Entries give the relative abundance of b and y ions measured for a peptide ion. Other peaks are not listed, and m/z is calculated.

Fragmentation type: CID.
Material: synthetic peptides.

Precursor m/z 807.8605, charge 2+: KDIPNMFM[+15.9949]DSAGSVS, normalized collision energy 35
(1410.603 | 4) = b(13)
(1323.571 | 2) = b(12)
(1266.549 | 10) = b(11)
(1258.508 | 23) = y(12)
(1195.512 | 4) = b(10)
(1108.480 | 4) = b(9)
(1047.412 | 4) = y(10)
(993.453 | 7) = b(8)
(916.372 | 10) = y(9)
(846.418 | 7) = b(7)
(769.303 | 5) = y(8)
(755.339 | 100) = b(14)^2
(705.805 | 23) = b(13)^2
(699.349 | 42) = b(6)
(662.289 | 4) = b(12)^2
(633.778 | 2) = b(11)^2
(622.268 | 4) = y(7)
(568.309 | 5) = b(5)
(554.744 | 2) = b(9)^2
(507.241 | 1) = y(6)
(357.213 | 12) = b(3)
(349.172 | 1) = y(4)

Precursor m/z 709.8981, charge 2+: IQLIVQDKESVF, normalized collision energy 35
(1253.710 | 12) = b(11)
(1177.646 | 29) = y(10)
(1154.642 | 27) = b(10)
(1067.609 | 12) = b(9)
(1064.562 | 18) = y(9)
(951.478 | 45) = y(8)
(938.567 | 4) = b(8)
(852.410 | 26) = y(7)
(810.472 | 9) = b(7)
(724.351 | 11) = y(6)
(695.445 | 11) = b(6)
(653.356 | 4) = y(11)^2
(627.359 | 100) = b(11)^2
(609.324 | 10) = y(5)
(589.327 | 3) = y(10)^2
(577.824 | 39) = b(10)^2
(567.386 | 23) = b(5)
(534.308 | 5) = b(9)^2
(481.229 | 2) = y(4)
(469.787 | 5) = b(8)^2
(468.318 | 16) = b(4)
(426.709 | 3) = y(7)^2
(355.234 | 27) = b(3)
(352.187 | 1) = y(3)
(265.155 | 6) = y(2)
(242.150 | 14) = b(2)

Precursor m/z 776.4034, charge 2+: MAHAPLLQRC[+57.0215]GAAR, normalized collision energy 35
(1377.688 | 58) = b(13)
(1349.722 | 19) = y(12)
(1306.651 | 3) = b(12)
(1235.614 | 3) = b(11)
(1212.663 | 6) = y(11)
(1178.592 | 10) = b(10)
(1141.626 | 68) = y(10)
(1044.573 | 10) = y(9)
(1018.561 | 23) = b(9)
(931.489 | 10) = y(8)
(862.460 | 16) = b(8)
(818.405 | 3) = y(7)
(734.402 | 29) = b(7)
(710.883 | 26) = y(13)^2
(690.346 | 16) = y(6)
(689.348 | 29) = b(13)^2
(675.365 | 74) = y(12)^2
(653.829 | 26) = b(12)^2
(621.318 | 29) = b(6)
(618.310 | 6) = b(11)^2
(606.835 | 35) = y(11)^2
(589.800 | 10) = b(10)^2
(571.317 | 55) = y(10)^2
(534.245 | 48) = y(5)
(522.790 | 3) = y(9)^2
(509.784 | 19) = b(9)^2
(508.234 | 6) = b(5)
(411.181 | 90) = b(4)
(374.215 | 16) = y(4)
(340.144 | 100) = b(3)
(246.156 | 3) = y(2)